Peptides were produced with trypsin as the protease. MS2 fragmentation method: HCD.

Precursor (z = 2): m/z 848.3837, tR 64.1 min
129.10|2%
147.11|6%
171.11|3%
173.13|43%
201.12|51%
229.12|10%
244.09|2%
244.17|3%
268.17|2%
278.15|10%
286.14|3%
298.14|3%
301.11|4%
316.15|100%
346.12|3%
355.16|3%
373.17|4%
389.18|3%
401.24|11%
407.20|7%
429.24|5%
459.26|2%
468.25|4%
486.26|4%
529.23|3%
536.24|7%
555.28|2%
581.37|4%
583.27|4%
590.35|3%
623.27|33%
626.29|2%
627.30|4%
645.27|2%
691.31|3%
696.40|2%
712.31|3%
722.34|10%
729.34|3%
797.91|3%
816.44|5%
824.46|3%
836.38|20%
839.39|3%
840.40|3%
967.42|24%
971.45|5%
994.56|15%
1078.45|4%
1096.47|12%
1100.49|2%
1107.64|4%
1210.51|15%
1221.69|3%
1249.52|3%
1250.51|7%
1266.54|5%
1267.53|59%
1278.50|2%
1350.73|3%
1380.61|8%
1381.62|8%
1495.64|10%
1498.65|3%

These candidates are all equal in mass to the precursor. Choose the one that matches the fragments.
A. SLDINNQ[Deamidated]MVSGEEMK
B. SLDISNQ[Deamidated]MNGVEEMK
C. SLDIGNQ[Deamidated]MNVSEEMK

Chosen: C (SLDIGNQ[Deamidated]MNVSEEMK).

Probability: 99%
Ions assigned: 316.15 [b3], 1267.53 [y11], 201.12 [b2], 173.13 [a2], 623.27 [y5], 967.42 [y8], 836.38 [y7], 1210.51 [y10], 1096.47 [y9], 401.24 [a4], 1495.64 [y13], 722.34 [y6], 229.12 [internal LD], 278.15 [y2], 1381.62 [y12+i], 1380.61 [y12], 536.24 [y4], 1250.51 [y11-NH3], 407.20 [y3], 147.11 [y1], 429.24 [b4], 583.27 [b6-NH3], 1078.45 [y9-H2O], 468.25 [b5-H2O], 301.11 [internal GNQ[Deamidated]], 486.26 [b5], 389.18 [y3-H2O], 729.34 [b7], 712.31 [b7-NH3], 1249.52 [y11-H2O], 298.14 [b3-H2O], 346.12 [internal SEE], 286.14 [internal DIG], 171.11 [internal IG], 129.10 [y1-H2O], 244.09 [internal NQ[Deamidated]]